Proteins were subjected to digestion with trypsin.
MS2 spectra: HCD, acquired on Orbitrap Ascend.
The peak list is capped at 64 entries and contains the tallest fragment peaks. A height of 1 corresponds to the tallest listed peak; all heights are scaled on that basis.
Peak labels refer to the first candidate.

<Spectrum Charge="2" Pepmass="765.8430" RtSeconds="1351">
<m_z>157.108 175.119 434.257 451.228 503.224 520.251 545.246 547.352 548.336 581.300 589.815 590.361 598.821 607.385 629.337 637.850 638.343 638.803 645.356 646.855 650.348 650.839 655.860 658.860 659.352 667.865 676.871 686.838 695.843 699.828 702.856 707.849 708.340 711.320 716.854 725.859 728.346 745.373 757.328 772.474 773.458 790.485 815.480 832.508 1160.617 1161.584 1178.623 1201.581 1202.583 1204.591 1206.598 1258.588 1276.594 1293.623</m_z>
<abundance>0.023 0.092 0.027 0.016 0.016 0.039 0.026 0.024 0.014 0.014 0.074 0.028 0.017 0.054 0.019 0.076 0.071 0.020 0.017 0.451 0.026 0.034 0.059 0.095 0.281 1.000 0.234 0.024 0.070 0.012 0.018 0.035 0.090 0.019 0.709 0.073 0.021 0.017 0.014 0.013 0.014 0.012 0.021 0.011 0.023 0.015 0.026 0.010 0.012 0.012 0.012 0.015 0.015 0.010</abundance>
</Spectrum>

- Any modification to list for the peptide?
  Yes. Present: a TMTpro tag on the N-terminus, phosphorylation on S3 and phosphorylation on S5.

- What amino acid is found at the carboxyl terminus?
  R, that is, arginine.

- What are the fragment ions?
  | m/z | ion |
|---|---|
| 175.119 | y1 |
| 451.228 | y3 |
| 434.257 | b1 |
| 590.361 | b2 |
| 157.108 | y1-H2O |
| 520.251 | y4-H3PO4 |
| 815.480 | b4-H3PO4 |
| 1258.588 | b7-H3PO4 |
| 716.854 | p-H3PO4 2+ |
| 757.328 | p-NH3 2+ |

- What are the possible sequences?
  [TMTpro]-ERS[Phospho]RS[Phospho]FER, almost certain

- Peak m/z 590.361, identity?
  m/z 590.361 is identified as b2, representing the first 2 residues (ER), charge 1+.

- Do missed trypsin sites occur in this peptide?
  2 in total, after R2 and R4.

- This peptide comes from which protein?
  Cyclin-L1 (CCNL1, Q9UK58), residues 500 to 507.

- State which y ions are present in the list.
  y1 and y3.